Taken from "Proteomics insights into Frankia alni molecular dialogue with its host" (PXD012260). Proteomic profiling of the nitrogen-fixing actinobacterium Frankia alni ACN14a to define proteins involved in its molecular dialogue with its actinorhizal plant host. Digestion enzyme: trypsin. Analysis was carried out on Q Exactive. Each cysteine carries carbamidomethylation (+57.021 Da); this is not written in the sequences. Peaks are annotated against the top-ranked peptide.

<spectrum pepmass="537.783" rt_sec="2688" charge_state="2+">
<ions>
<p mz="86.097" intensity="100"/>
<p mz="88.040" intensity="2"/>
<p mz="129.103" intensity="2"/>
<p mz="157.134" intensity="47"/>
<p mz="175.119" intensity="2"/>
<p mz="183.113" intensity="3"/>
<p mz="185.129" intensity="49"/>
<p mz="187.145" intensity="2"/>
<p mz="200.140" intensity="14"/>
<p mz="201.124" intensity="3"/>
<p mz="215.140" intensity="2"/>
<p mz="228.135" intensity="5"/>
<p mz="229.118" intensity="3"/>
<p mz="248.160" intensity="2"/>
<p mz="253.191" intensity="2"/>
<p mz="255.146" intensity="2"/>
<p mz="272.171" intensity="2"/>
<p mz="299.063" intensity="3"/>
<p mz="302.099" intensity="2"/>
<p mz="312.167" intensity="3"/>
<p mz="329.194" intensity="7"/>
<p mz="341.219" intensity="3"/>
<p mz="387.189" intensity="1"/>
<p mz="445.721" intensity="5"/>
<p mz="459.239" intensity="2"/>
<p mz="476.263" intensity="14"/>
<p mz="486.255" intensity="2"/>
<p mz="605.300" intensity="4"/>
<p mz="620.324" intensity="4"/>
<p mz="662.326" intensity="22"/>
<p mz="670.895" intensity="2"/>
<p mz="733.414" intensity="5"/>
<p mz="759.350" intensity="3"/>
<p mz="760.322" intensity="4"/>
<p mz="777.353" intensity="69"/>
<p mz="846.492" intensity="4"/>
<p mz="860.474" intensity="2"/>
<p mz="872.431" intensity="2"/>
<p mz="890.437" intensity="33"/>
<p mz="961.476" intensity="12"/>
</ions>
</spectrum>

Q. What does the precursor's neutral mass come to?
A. With 1.00728 as the proton mass, (m/z − 1.00728) × 2 = 1073.551 Da.

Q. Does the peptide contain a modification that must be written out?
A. Modifications to report: none.

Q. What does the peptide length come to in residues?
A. Number of residues: 10.

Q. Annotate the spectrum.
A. 175.119 [y(1)] | 272.171 [y(2)] | 329.194 [y(3)] | 476.263 [y(4)] | 605.300 [y(5)] | 662.326 [y(6)] | 777.353 [y(7)] | 890.437 [y(8)] | 445.721 [y(8)^2+] | 961.476 [y(9)] | 185.129 [b(2)] | 255.146 [y(2)-NH3] | 312.167 [y(3)-NH3] | 459.239 [y(4)-NH3] | 759.350 [y(7)-H2O] | 760.322 [y(7)-NH3] | 872.431 [y(8)-H2O] | 157.134 [a(2)] | 201.124 [internal LD-CO] | 229.118 [internal LD] | 302.099 [internal DGE] | 86.097 [immonium L/I] | 88.040 [immonium D]

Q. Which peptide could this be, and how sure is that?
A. LALDGEFGPR
Reliability: 99%

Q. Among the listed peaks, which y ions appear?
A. y1, y2, y3, y4, y5, y6, y7, y8 and y9.

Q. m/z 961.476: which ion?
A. What appears at m/z 961.476 is y(9), namely the last 9 residues (ALDGEFGPR), charge 1+.